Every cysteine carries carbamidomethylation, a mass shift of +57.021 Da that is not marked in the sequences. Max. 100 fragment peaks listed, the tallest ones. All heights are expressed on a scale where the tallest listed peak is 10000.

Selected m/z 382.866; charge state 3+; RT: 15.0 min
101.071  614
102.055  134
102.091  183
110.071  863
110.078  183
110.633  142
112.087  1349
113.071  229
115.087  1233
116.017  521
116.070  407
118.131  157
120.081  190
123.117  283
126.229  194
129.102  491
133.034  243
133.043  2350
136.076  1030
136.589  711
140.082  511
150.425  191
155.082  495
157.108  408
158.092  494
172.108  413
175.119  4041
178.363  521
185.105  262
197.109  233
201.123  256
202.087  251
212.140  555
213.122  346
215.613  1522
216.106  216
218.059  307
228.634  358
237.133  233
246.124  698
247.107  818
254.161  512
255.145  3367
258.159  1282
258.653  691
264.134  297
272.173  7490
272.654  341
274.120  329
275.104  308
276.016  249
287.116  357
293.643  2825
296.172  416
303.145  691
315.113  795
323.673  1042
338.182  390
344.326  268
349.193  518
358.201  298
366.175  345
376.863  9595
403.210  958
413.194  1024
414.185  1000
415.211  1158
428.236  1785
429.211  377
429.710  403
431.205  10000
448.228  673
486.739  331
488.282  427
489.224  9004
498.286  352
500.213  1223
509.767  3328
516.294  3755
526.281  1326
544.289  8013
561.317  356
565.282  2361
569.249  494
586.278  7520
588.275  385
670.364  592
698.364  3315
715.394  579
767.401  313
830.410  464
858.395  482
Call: QYRLPGCPR [firm, 99%]
PTMs: only the fixed ones
Formula: C49H79N17O13S
Calculated monoisotopic mass: 1145.5764 Da
Bond coverage: 8 of 8
Source protein: Serine protease inhibitor Kazal-type 2 (SPINK2, P20155)
Position in protein: 38-46
Protein's organism: Homo sapiens
Measured neutral mass: 1145.576 Da
Termini: one end was not made by the enzyme
Order taken from the database: none
Peaks accounted for:
101.071 → a1
112.087 → immonium R-NH3
133.043 → immonium C(cam)
136.076 → immonium Y
136.589 → y2²⁺
155.082 → int. PG
157.108 → y1-H2O
158.092 → y1-NH3
175.119 → y1
215.613 → b3-H2O²⁺
216.106 → b3-NH3²⁺
218.059 → int. GC
254.161 → y2-H2O
255.145 → y2-NH3
264.134 → a2
272.173 → y2
274.120 → b2-H2O
275.104 → b2-NH3
293.643 → y5²⁺
315.113 → int. PGC
349.193 → b6-H2O²⁺
358.201 → b6²⁺
376.863 → p-H2O³⁺
428.236 → y7²⁺
429.211 → b7-H2O²⁺
429.710 → b7-H2O²⁺+i
431.205 → b3-NH3
448.228 → b3
486.739 → b8²⁺
489.224 → y4
509.767 → y8²⁺
544.289 → b4-NH3
561.317 → b4
569.249 → y5-NH3
586.278 → y5
698.364 → b6-NH3
715.394 → b6
858.395 → b7-NH3

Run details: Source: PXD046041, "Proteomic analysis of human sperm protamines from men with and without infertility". Organism of origin: Homo sapiens. The sample: material: sperm; extract: acid-extracted protamines, gel bands of protamine 1 and 2. enzyme=trypsin. The instrument in this experiment was Orbitrap Fusion Lumos.